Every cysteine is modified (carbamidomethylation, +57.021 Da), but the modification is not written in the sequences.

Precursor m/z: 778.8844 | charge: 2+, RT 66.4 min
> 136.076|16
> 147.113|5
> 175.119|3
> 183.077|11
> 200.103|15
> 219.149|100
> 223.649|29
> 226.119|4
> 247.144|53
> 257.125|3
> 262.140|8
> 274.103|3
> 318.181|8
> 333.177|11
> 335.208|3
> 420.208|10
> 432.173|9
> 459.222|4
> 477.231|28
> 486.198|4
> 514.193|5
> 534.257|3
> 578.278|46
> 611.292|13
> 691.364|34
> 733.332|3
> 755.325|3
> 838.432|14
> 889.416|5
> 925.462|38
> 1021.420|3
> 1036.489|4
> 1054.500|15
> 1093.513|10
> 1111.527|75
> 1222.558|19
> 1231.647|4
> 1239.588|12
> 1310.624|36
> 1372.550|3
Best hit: FVAQGESFLTGSADK
Certainty: near certain
Formula: C69H105N17O24
Precursor mass error: +1.5 ppm
Backbone bonds with an ion: 13 of 14
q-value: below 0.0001
Source protein: Pre-mRNA-processing factor 19 (KK1_002823, A0A151SP13)
Location: 308-322
Protein's organism: Cajanus cajan
Neutral mass: 1555.754 Da
Assigned peaks: 147.113 [y1], 262.140 [y2], 333.177 [y3], 420.208 [y4], 477.231 [y5], 578.278 [y6], 691.364 [y7], 838.432 [y8], 925.462 [y9], 1054.500 [y10], 1111.527 [y11], 1239.588 [y12], 1310.624 [y13], 247.144 [b2], 318.181 [b3], 459.222 [y5-H2O], 1036.489 [y10-H2O], 1093.513 [y11-H2O], 1222.558 [y12-NH3], 611.292 [y12-H2O 2+], 219.149 [a2], 200.103 [internal AQ], 257.125 [internal AQG], 274.103 [internal GES]

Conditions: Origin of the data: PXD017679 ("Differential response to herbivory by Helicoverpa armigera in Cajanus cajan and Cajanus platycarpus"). Material from Cajanus cajan was analysed. The sample: material: leaf. The sample was digested using trypsin. Spectra were acquired on Q Exactive HF.